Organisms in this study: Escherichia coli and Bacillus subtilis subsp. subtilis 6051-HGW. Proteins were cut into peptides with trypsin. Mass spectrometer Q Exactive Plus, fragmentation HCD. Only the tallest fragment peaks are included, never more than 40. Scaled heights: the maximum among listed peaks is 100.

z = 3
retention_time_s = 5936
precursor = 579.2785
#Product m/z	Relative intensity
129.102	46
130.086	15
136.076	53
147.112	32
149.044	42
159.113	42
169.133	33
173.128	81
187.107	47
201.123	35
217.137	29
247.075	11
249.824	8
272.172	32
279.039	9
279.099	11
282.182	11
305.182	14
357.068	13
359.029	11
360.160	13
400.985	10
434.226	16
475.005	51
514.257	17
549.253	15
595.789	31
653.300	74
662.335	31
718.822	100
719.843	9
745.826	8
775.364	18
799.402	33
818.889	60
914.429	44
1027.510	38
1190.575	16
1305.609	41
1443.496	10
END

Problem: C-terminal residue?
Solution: Lysine, i.e. K.

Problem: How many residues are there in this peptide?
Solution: The peptide is 15 residues long.

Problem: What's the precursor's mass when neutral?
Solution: Subtract 1.00728 from the m/z and multiply the result by 3: 1734.814 Da.

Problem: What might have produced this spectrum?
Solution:
* VSIMDYLDHIDESAK | 0.99

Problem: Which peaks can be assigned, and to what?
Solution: y12 2+ at 718.82 | y11 2+ at 653.30 | y14 2+ at 818.89 | imm Y at 136.08 | b2 at 187.11 | y1-H2O at 129.10 | y8 at 914.43 | a2 at 159.11 | y11 at 1305.61 | y9 at 1027.51 | y2-NH3 at 201.12 | y7 at 799.40 | y1 at 147.11 | y10 2+ at 595.79 | y6 at 662.34 | y13 2+ at 775.36 | y9 2+ at 514.26 | y4 at 434.23 | y10 at 1190.58 | y5 at 549.25 | y1-NH3 at 130.09 | y3 at 305.18 | IMD internal at 360.16 | b3-H2O at 282.18 | MD internal at 247.08 | DY internal at 279.10

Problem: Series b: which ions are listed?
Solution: b2.